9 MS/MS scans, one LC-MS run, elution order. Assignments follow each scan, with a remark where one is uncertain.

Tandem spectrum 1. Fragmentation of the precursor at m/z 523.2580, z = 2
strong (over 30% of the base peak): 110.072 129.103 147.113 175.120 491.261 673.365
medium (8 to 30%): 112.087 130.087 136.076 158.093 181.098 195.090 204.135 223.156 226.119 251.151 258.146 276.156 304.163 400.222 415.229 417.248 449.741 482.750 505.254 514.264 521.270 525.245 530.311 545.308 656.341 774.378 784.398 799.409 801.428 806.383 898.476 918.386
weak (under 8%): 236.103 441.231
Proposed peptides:
1) M(ox)PQQQLER, 99%
Calculated mass: 1044.5022 Da
Precursor error: -0.7 ppm
Bond coverage: 7 of 7
Ions assigned:
175.120,y1
304.163,y2
417.248,y3
545.308,y4
673.365,y5
801.428,y6
898.476,y7
449.741,y7(2+)
158.093,y1-NH3
400.222,y3-NH3
656.341,y5-NH3
784.398,y6-NH3
441.231,y7-NH3(2+)
181.098,b2-CH4SO
491.261,parent-CH4SO(2+)
112.087,immonium R-NH3

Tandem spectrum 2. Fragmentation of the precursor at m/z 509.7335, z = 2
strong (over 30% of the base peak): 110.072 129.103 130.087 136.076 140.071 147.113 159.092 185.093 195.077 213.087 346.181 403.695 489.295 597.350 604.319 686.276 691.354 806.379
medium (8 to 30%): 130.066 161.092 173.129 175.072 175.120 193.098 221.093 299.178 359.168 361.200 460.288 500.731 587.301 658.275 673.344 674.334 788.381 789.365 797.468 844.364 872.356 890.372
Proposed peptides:
1) (pyro)-QTDSDRWK, 99%
Calculated mass: 1017.4516 Da
Precursor error: +0.9 ppm
Bond coverage: 6 of 7
Ions assigned:
147.113,y1
489.295,y3
604.319,y4
691.354,y5
346.181,y5(2+)
806.379,y6
403.695,y6(2+)
213.087,b2
686.276,b6
872.356,b7
129.103,y1-H2O
130.087,y1-NH3
587.301,y4-NH3
673.344,y5-H2O
674.334,y5-NH3
195.077,b2-H2O
185.093,a2
844.364,a7
500.731,parent-H2O(2+)
359.168,internal-SDR
159.092,immonium W

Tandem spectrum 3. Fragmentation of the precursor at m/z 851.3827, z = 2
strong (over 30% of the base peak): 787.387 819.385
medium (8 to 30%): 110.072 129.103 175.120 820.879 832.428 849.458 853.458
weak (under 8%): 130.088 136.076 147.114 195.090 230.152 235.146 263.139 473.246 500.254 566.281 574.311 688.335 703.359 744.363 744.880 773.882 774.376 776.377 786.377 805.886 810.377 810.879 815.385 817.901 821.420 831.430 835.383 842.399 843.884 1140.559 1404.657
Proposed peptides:
1) YVAM(ox)M(ox)ELEERNER, 90%
Calculated mass: 1700.7498 Da
Precursor error: +0.6 ppm
Bond coverage: 5 of 12
Ions assigned:
175.120,y1
574.311,y4
703.359,y5
473.246,y7(2+)
263.139,b2
815.385,y6-NH3
235.146,a2
819.385,parent-CH4SO(2+)
842.399,parent-H2O(2+)
136.076,immonium Y

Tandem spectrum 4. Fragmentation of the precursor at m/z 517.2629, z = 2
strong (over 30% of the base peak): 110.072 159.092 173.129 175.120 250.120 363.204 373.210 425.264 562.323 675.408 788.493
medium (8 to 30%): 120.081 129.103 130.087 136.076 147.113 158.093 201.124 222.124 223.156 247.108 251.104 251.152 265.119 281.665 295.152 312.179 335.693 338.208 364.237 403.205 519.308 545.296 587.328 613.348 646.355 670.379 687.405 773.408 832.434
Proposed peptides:
1) EYAPSIPEK, 90%
Calculated mass: 1032.5128 Da
Precursor error: -1.5 ppm
Bond coverage: 3 of 8
Ions assigned:
147.113,y1
373.210,y3
670.379,y6
335.693,y6(2+)
129.103,y1-H2O
130.087,y1-NH3
265.119,a2
136.076,immonium Y

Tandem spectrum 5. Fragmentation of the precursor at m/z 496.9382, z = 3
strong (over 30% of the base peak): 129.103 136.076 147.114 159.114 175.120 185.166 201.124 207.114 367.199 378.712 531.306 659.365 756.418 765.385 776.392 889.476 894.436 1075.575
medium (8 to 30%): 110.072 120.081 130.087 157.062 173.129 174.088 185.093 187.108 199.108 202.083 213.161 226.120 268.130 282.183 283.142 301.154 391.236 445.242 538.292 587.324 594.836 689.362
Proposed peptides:
1) NSVISVISQEEKR, 99%
Calculated mass: 1487.7944 Da
Precursor error: -1.1 ppm
Bond coverage: 7 of 12
Ions assigned:
175.120,y1
689.362,y5
776.392,y6
889.476,y7
445.242,y7(2+)
1075.575,y9
538.292,y9(2+)
594.836,y10(2+)
202.083,b2
301.154,b3
283.142,b3-H2O
174.088,a2

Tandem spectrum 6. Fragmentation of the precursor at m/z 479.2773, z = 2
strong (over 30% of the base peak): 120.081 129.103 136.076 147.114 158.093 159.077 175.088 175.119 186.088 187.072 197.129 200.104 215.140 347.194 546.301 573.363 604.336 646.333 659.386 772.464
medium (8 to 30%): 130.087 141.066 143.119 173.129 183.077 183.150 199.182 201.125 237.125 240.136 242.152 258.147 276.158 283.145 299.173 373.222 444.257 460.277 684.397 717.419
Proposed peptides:
1) NAILSLGNR, 98%
Calculated mass: 956.5403 Da
Precursor error: -0.3 ppm
Bond coverage: 4 of 8
Ions assigned:
175.119,y1
546.301,y5
659.386,y6
772.464,y7
186.088,b2
299.173,b3
158.093,a2
240.136,internal-SLG-H2O
258.147,internal-SLG

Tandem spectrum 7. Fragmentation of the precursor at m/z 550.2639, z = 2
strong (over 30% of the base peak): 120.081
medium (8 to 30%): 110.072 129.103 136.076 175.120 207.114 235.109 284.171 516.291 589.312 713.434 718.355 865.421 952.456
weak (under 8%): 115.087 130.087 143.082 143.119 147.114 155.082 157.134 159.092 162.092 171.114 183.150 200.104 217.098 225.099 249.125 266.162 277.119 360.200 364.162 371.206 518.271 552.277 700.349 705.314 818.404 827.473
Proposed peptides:
1) FSFEAFSHK, 99%
Calculated mass: 1098.5134 Da
Precursor error: -0.2 ppm
Bond coverage: 8 of 8
Ions assigned:
147.114,y1
284.171,y2
371.206,y3
518.271,y4
589.312,y5
718.355,y6
865.421,y7
952.456,y8
235.109,b2
129.103,y1-H2O
130.087,y1-NH3
266.162,y2-H2O
700.349,y6-H2O
217.098,b2-H2O
207.114,a2
225.099,internal-SH
249.125,internal-FE-CO
277.119,internal-FE
110.072,immonium H
120.081,immonium F

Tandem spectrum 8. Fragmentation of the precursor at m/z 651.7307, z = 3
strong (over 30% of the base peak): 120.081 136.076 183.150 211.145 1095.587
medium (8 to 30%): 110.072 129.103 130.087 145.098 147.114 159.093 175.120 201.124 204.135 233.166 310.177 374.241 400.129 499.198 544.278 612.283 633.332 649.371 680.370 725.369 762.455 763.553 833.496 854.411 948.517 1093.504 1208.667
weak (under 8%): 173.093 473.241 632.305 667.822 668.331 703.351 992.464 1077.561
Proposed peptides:
1) KPVILVILSGGPVDISFAK, 60%
Ions assigned:
147.114,y1
680.370,y6
1077.561,y11
763.553,b7
129.103,y1-H2O
130.087,y1-NH3
201.124,y2-NH3
211.145,b4-NH3(2+)
120.081,immonium F
Another precursor seems to contribute: DHM(ox)VLLEFVTAAGITHGMDELYK [z=4] - y2 310.177, b3 400.129, b4 499.198, b5 612.283, b6 725.369, b7 854.411, y9 1093.504

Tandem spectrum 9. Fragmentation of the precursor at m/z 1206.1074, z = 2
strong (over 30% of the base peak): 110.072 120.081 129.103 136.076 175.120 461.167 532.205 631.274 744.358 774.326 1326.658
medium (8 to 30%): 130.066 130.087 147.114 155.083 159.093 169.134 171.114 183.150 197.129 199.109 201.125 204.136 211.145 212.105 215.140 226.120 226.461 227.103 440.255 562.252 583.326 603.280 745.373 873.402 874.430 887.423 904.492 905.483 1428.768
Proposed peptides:
1) (pyro)-QYADAVIEVLPTQLIPDDNEGK, 99%
Calculated mass: 2410.1904 Da
Precursor error: +4.1 ppm
Bond coverage: 11 of 21
Ions assigned:
147.114,y1
204.136,y2
562.252,y5
774.326,y7
887.423,y8
1326.658,y12
461.167,b4
532.205,b5
631.274,b6
744.358,b7
873.402,b8
129.103,y1-H2O
130.087,y1-NH3
603.280,a6
171.114,internal-AV
183.150,internal-LP-CO
199.109,internal-PT
211.145,internal-LP
440.255,internal-LPTQ
136.076,immonium Y

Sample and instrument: Proteolysis was carried out with trypsin. Acquired with HCD fragmentation.